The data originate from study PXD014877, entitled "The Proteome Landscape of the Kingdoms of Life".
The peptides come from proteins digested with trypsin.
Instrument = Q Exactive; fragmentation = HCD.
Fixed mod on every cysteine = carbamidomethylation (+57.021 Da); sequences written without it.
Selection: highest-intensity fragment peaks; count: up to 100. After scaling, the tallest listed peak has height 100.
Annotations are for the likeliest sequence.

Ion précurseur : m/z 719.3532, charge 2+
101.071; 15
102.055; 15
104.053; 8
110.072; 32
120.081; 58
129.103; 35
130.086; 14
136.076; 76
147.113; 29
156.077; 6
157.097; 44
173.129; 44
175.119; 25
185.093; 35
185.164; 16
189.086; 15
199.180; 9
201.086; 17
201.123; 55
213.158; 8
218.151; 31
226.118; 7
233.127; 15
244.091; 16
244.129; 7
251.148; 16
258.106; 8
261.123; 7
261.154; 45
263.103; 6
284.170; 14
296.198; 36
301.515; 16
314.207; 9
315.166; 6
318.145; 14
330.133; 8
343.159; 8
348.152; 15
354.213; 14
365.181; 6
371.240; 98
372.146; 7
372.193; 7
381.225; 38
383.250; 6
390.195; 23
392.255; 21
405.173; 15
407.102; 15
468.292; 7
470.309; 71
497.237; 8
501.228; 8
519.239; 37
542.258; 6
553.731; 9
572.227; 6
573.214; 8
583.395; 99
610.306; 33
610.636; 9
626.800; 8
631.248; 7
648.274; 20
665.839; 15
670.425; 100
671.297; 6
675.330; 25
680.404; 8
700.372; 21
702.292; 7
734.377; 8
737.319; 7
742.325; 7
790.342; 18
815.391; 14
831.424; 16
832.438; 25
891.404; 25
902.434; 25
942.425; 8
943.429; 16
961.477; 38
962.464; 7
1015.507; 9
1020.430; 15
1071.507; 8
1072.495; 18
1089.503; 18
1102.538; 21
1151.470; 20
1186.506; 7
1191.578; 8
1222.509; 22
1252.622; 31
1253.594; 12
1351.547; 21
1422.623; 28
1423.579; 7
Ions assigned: 110.072 H immonium, 120.081 F immonium, 129.103 y1-H2O, 130.086 y1-NH3, 136.076 Y immonium, 147.113 y1, 189.086 b2, 284.170 y2, 318.145 b3-H2O, 381.225 y3, 405.173 b4-H2O, 700.372 y6, 815.391 y7, 902.434 y8, 1015.507 y9, 1102.538 y10
Candidates: {"STFSLSN[Deamidated]GVYPHK": "very likely"}
Modifications: deamidation on N7
Formula: C65H96N16O21
Precursor mass error: -1.2 ppm
Matched intensity: 21%
Precursor neutral mass: 1436.692 Da
Order taken from the database: S1-T2, G8-Y10